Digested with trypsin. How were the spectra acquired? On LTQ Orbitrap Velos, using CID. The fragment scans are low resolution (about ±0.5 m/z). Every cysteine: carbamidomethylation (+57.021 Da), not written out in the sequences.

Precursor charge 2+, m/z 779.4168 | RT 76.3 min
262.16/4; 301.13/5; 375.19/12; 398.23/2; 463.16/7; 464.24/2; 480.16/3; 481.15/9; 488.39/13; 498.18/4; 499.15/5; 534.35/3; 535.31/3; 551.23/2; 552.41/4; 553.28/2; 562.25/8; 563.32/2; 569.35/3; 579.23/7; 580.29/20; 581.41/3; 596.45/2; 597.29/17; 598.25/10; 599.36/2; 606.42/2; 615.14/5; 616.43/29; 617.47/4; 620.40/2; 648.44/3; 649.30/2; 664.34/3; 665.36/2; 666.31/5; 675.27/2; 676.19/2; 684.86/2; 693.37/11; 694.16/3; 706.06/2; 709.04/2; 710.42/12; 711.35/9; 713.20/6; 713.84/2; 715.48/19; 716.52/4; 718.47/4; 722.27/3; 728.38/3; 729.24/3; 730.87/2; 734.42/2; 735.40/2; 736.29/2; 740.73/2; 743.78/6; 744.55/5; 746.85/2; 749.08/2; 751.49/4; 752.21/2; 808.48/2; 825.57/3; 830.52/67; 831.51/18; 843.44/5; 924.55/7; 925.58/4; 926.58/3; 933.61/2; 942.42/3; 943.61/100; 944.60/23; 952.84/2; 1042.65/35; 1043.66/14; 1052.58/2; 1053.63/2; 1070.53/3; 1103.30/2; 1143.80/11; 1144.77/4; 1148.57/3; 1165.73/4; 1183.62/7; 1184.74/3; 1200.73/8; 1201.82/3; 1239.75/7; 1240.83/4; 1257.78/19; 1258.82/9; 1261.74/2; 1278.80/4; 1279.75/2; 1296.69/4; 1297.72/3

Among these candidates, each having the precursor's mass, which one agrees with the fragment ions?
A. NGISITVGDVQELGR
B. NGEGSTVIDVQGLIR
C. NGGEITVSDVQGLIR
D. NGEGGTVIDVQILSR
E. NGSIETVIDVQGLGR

D; NGEGGTVIDVQILSR. Looking at matched b and y ions, we get 2 for A, 5 for B, 4 for C, 21 for D and 3 for E.

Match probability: 99%
Labelled peaks: y2+ = 262.16, b3+ = 301.13, y3+ = 375.19, b5-NH3+ = 398.23, y4+ = 488.39, b6-H2O+ = 498.18, b6-NH3+ = 499.15, b7-H2O+ = 597.29, y5+ = 616.43, y5+ M+1 = 617.47, b8-H2O+ = 710.42, y6+ = 715.48, y6+ M+1 = 716.52, b8+ = 728.38, y7+ = 830.52, y7+ M+1 = 831.51, b9+ = 843.44, b10-H2O+ = 924.55, b10+ = 942.42, y8+ = 943.61, y8+ M+1 = 944.60, y9+ = 1042.65, y9+ M+1 = 1043.66, b11-H2O+ = 1052.58, b11+ = 1070.53, y10+ = 1143.80, y10+ M+1 = 1144.77, b12+ = 1183.62, b12+ M+1 = 1184.74, y11+ = 1200.73, y11+ M+1 = 1201.82, y12-H2O+ = 1239.75, y12+ = 1257.78, y12+ M+1 = 1258.82, b13-H2O+ = 1278.80, b13+ = 1296.69, b13+ M+1 = 1297.72